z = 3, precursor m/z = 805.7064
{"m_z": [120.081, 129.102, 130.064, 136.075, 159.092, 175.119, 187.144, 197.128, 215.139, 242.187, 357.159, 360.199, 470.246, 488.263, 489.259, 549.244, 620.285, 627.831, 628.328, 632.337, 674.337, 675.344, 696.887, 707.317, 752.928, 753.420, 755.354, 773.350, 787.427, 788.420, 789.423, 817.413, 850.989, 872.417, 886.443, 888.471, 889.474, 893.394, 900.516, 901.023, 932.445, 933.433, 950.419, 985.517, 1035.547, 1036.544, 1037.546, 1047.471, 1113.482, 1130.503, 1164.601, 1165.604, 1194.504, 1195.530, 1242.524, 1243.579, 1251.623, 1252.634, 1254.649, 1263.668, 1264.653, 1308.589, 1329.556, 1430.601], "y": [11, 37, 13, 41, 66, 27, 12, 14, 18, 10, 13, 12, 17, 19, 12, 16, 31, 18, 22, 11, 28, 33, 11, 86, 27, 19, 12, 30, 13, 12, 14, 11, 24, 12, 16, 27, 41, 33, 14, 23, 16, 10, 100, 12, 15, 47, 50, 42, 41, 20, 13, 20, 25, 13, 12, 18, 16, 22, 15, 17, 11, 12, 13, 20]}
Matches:
  ITDSPC(cam)VLVTSEYGWSANMER [99%]
Mods: carbamidomethylation on C6
Theoretical neutral mass: 2414.0882 Da
Matched intensity: 41%
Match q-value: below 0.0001
Protein: Heat shock protein HSP90 (HSP90, A0A125YVB7)
Organism: Toxoplasma gondii
Order taken from the database: I1-T2, D3-V7, N18-E20
Assigned peaks:
136.075  immonium Y
159.092  immonium W
175.119  y1
187.144  a2
197.128  b2-H2O
215.139  b2
357.159  PC(cam)V internal
470.246  PC(cam)VL internal
549.244  y4
620.285  y5
707.317  y6
773.350  b7
886.443  b8
893.394  y7
950.419  y8
985.517  b9
1113.482  y9
1242.524  y10
1329.556  y11
1430.601  y12
Likely also present: LKPGVEKDPQLGELPVVILM(ox)DDNNTELAR (4+), giving b2 242.187, y7 817.413, y8 932.445, y9 1047.471, y10 1194.504

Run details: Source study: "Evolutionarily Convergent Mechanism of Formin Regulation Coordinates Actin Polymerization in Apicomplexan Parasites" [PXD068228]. Organism: Toxoplasma gondii ME49. Sample conditions: strain: ME49; extract: in-gel tryptic digest. Protease: trypsin. Mass spectrometer: Orbitrap Eclipse.